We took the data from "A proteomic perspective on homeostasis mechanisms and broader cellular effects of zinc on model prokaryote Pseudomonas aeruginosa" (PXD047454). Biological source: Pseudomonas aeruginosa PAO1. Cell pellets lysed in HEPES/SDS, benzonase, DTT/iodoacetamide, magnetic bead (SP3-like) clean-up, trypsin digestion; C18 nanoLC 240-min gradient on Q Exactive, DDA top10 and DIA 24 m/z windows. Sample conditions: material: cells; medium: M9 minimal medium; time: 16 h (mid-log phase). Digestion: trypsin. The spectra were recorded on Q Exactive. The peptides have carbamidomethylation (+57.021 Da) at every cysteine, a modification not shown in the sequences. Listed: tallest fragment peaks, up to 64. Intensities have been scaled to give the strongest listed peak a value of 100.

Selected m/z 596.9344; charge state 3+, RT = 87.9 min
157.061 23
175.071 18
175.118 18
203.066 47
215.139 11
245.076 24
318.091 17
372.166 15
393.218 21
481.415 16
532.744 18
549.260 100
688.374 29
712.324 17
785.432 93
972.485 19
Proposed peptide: SDDEELEDAPAYAHVK
Reliability: fairly high, 90%
Next best: none close
PTMs: none | Molecular formula: C76H113N19O31 | Calculated mass: 1787.7850 Da | Precursor mass error: -2.0 ppm | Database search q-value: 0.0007 | Protein match: Dyp-type peroxidase C-terminal domain-containing protein (PA2765, Q9I078) | Residues: 197-212 | Species: Pseudomonas aeruginosa | Neutral mass: 1787.781 Da
Interpreted peaks: 688.374 y6; 785.432 y7; 393.218 y7(2+); 203.066 b2; 318.091 b3; 175.071 a2; 245.076 DE internal; 372.166 YAH internal